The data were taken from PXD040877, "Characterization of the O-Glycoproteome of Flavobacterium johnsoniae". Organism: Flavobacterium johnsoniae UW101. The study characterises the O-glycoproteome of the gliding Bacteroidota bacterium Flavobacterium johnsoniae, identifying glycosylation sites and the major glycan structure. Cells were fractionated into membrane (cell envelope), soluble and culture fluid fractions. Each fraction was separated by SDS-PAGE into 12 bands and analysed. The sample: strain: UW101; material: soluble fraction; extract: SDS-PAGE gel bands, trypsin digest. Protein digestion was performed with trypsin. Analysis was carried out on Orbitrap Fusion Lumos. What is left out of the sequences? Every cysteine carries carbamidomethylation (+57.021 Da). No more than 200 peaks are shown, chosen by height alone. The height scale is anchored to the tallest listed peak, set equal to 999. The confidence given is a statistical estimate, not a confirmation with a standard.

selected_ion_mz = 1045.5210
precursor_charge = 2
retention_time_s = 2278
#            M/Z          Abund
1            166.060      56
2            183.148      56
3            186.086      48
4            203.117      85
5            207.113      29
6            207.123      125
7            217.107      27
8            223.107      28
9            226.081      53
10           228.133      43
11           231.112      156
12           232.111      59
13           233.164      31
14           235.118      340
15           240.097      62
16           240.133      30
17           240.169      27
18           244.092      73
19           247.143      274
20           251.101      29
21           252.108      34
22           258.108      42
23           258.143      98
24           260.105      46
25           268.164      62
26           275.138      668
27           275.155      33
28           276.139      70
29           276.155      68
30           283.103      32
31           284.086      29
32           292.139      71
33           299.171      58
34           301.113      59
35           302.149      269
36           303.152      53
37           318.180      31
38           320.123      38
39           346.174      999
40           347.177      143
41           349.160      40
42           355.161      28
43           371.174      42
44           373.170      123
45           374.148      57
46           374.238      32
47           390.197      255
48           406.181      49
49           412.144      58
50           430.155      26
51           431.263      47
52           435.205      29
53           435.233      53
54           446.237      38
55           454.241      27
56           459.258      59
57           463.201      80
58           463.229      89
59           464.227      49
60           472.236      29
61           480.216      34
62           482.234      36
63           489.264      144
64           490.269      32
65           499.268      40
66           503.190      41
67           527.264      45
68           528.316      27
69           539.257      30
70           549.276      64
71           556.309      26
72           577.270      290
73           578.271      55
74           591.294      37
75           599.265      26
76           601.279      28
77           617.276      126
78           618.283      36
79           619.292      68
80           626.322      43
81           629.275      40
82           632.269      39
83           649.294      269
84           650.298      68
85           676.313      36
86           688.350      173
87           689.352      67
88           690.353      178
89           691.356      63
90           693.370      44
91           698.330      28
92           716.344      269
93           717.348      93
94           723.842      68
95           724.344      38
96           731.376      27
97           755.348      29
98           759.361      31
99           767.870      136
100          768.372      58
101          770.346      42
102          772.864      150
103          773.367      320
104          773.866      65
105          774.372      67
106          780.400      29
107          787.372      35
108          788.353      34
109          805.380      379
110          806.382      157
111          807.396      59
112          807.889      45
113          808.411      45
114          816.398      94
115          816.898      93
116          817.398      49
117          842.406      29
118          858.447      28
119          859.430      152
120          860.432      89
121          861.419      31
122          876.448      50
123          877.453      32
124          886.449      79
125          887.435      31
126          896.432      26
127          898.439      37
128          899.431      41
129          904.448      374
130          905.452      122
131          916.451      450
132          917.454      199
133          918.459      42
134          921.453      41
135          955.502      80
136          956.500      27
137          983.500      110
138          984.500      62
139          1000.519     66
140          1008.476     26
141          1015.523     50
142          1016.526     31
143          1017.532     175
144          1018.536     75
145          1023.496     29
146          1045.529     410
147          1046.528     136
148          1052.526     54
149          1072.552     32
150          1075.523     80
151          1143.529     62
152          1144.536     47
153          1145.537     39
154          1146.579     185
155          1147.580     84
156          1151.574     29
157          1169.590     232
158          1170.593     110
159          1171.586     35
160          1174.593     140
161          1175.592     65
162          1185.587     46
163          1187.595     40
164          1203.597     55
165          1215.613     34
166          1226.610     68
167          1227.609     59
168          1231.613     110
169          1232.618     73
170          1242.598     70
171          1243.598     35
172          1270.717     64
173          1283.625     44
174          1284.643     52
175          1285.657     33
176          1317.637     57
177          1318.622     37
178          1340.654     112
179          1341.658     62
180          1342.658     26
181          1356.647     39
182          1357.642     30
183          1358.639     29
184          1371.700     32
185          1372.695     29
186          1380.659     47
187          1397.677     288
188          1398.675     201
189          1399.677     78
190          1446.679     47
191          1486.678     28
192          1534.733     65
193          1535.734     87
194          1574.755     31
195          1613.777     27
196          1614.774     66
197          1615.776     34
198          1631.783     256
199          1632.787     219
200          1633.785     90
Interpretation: [Delta:H(2)C(2)]-TFAIPHGGGGPGVGPICVNEK (favoured, 70%)
Observed mass: 2089.027 Da
Annotated peaks:
mz,ion
346.17,b3+
275.14,b2+
916.45,y8+
1045.53,p++
235.12,internal PH
1397.68,y15+
247.14,a2+
649.29,y5+
1631.78,y17+
390.20,y3+
1169.59,y11+
1632.79,y17+ M+1
1398.68,y15+ M+1
917.45,y8+ M+1
859.43,y7+
489.26,y4+
347.18,b3+ M+1
1174.59,b13+
767.87,y16++
207.12,internal PH-CO
373.17,y3-NH3+
1340.65,y14+
1170.59,y11+ M+1
1231.61,b14+
258.14,y2-H2O+
816.40,y17++
816.90,y17++ M+1
1633.79,y17+ M+2
860.43,y7+ M+1
1535.73,y16+ M+1
1075.52,b12+
463.20,internal PHGGGG
1399.68,y15+ M+2
244.09,internal NE
1232.62,b14+ M+1
292.14,internal PHG
276.14,b2+ M+1
1226.61,y12+
276.16,y2+
650.30,y5+ M+1
1614.77,y17-NH3+
1175.59,b13+ M+1
1534.73,y16+
1341.66,y14+ M+1
268.16,internal GPI
807.40,y17-H2O++
459.26,b4+
232.11,internal CV-CO
1227.61,y12+ M+1
768.37,y16++ M+1
374.15,internal CVN
226.08,internal NE-H2O
1015.52,y9+
817.40,y17++ M+2
406.18,internal PHGGG
1380.66,y15-NH3+
431.26,a4+
260.11,internal CV
1283.63,y13+
693.37,b6+
918.46,y8+ M+2
371.17,internal PIC
899.43,y8-NH3+
503.19,internal CVNE
921.45,b10+
349.16,internal PHGG
632.27,y5-NH3+
898.44,y8-H2O+
252.11,internal HGG
1615.78,y17-NH3+ M+1
490.27,y4+ M+1
1016.53,y9+ M+1
318.18,a3+
759.36,y16-NH3++
472.24,y4-NH3+
1151.57,y11-H2O+
842.41,y7-NH3+
528.32,a5+
1613.78,y17-H2O+
556.31,b5+
1342.66,y14+ M+2